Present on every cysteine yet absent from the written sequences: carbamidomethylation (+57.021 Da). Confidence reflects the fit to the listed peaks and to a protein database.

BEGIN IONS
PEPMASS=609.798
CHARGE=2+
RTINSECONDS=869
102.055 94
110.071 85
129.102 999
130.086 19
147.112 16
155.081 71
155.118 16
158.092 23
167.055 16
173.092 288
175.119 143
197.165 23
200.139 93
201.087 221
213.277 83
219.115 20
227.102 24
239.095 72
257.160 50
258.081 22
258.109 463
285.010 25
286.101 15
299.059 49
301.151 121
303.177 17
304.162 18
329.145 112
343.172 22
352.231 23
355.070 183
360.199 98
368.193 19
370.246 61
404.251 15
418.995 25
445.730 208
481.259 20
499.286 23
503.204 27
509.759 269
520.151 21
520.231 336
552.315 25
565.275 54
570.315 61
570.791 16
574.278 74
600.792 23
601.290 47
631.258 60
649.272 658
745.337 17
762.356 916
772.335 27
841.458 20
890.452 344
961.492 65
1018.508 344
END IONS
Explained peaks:
* 102.055 = immonium E
* 158.092 = y1-NH3
* 173.092 = a2
* 175.119 = y1
* 200.139 = int(AK)
* 201.087 = b2
* 257.160 = int(GAK)
* 258.109 = b3
* 301.151 = a4
* 303.177 = y3
* 329.145 = b4
* 343.172 = y4-NH3
* 360.199 = y4
* 370.246 = int(GAKL)
* 445.730 = y8^2
* 503.204 = y5-NH3
* 509.759 = y10^2
* 520.231 = y5
* 552.315 = b6-H2O
* 565.275 = y11-H2O^2
* 574.278 = y11^2
* 600.792 = p-H2O^2
* 601.290 = p-NH3^2
* 631.258 = y6-H2O
* 649.272 = y6
* 745.337 = y7-NH3
* 762.356 = y7
* 890.452 = y8
* 961.492 = y9
* 1018.508 = y10
Possible peptides:
  AEGAKLECGGAR, 0.99
Elemental formula: C48H83N17O18S; Calculated mass: 1217.5823 Da; Share of listed intensity explained: 72%; Cleavages seen: 10 of 11

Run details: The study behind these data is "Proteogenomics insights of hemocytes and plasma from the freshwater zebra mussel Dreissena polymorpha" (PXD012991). The sample originates from Dreissena polymorpha. Protease: trypsin. These spectra were measured on Q Exactive.